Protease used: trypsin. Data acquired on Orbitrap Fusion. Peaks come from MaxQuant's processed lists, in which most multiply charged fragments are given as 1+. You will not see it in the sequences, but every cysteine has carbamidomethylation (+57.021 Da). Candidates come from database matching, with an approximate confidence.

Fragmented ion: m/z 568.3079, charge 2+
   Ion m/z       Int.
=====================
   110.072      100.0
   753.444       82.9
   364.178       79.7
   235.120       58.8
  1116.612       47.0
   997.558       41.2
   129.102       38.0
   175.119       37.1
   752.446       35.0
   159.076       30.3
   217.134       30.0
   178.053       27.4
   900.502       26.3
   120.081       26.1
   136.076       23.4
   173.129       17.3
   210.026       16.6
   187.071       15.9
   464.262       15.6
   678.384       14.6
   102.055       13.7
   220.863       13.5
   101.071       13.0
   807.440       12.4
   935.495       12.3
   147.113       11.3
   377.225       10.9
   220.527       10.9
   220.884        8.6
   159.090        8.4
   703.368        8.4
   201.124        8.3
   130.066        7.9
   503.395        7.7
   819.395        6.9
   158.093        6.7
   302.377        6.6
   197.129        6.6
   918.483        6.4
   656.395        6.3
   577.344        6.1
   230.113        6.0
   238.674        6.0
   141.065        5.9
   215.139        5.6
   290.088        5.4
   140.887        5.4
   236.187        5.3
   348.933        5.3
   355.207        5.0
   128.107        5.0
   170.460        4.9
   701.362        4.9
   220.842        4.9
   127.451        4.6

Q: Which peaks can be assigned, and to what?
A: y(1)+ +R (175.119), y(4)+ +FAA (464.262), y(5)+ +I (577.344), y(7)+ +ET (807.440), y(8)+ +Q (935.495), b(2)+ +VT (201.124), y(1)-NH3+ (158.093), a(2)+ (173.129), Imm-Q (101.071), Imm-E (102.055), Imm-F (120.081)

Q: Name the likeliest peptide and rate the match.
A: VTQETIFAAR (0.99)

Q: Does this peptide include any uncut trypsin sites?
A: None were missed.